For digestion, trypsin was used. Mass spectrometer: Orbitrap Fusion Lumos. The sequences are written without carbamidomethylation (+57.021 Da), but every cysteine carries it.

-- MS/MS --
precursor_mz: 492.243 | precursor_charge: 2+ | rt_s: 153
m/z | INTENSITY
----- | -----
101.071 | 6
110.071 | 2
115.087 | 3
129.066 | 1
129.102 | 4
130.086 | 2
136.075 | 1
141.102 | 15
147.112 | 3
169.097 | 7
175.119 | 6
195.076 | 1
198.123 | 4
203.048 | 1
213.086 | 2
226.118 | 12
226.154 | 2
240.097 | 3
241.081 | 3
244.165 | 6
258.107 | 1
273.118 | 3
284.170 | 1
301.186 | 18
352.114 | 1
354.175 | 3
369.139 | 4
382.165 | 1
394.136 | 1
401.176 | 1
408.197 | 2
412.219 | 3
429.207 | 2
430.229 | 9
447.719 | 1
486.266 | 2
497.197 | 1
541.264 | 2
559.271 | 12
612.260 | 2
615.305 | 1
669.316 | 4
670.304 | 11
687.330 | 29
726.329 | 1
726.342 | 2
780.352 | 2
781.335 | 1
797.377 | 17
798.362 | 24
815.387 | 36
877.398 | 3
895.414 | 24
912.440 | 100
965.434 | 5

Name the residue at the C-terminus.
Lysine (K)

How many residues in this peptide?
Residues: 9.

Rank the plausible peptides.
* APQQEEGPK [high]

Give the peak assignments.
101.071 Imm-Q, 129.102 y1-H2O, 130.086 y1-NH3, 141.102 a2, 147.112 y1, 169.097 b2, 198.123 internal PQ-CO, 226.118 internal PQ, 226.154 y2-H2O, 240.097 internal QE-H2O, 244.165 y2, 258.107 internal QE, 301.186 y3, 354.175 internal PQQ, 408.197 y7(2+), 412.219 y4-H2O, 430.229 y4, 447.719 y8-H2O(2+), 541.264 y5-H2O, 559.271 y5, 612.260 internal PQQEE, 669.316 y6-H2O, 670.304 y6-NH3, 687.330 y6, 797.377 y7-H2O, 798.362 y7-NH3, 815.387 y7, 895.414 y8-NH3, 912.440 y8

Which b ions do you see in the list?
b2.

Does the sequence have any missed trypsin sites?
No missed cleavages.

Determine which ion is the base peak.
Peak at m/z 912.440, assigned y8: the last 8 residues (PQQEEGPK), charge 1+.

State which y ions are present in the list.
y1, y2, y3, y4, y5, y6, y7 and y8.